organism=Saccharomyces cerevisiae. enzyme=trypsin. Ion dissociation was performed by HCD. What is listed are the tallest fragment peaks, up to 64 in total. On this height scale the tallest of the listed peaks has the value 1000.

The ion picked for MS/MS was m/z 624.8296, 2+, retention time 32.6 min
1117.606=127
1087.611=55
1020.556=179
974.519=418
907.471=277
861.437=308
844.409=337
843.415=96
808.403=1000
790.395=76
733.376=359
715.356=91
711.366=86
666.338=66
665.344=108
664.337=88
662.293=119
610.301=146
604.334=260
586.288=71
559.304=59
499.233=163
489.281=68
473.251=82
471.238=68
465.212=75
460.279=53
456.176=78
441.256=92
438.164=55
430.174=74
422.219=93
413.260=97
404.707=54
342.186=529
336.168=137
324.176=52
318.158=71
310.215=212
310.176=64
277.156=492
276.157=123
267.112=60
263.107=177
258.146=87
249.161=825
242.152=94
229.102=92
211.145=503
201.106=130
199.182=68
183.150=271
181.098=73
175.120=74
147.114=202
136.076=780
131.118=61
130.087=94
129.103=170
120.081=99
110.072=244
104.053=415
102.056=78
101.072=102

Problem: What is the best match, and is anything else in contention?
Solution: MPLVPTHYYK 99%

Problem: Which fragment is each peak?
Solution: 104.053 immonium M | 110.072 immonium H | 129.103 y1-H2O | 130.087 y1-NH3 | 136.076 immonium Y | 147.114 y1 | 201.106 a2 | 229.102 b2 | 310.176 y2 | 310.215 internal PLV | 318.158 internal PTH-H2O | 324.176 b3-H2O | 336.168 internal PTH | 342.186 b3 | 404.707 y6^2 | 413.260 a4 | 441.256 b4 | 499.233 internal PTHY | 559.304 y9^2 | 610.301 y4 | 662.293 internal PTHYY | 790.395 y6-H2O | 808.403 y6 | 907.471 y7 | 1020.556 y8 | 1117.606 y9

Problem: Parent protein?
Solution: Aminomethyltransferase, mitochondrial (GCV1, P48015), residues 390 to 399.

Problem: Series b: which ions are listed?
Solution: b2, b3 and b4.

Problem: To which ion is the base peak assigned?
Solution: Assignment for m/z 808.403: y6, i.e. the last 6 residues (PTHYYK), charge 1+.

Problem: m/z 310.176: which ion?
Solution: Identity of m/z 310.176: y2 - the last 2 residues (YK), charge 1+.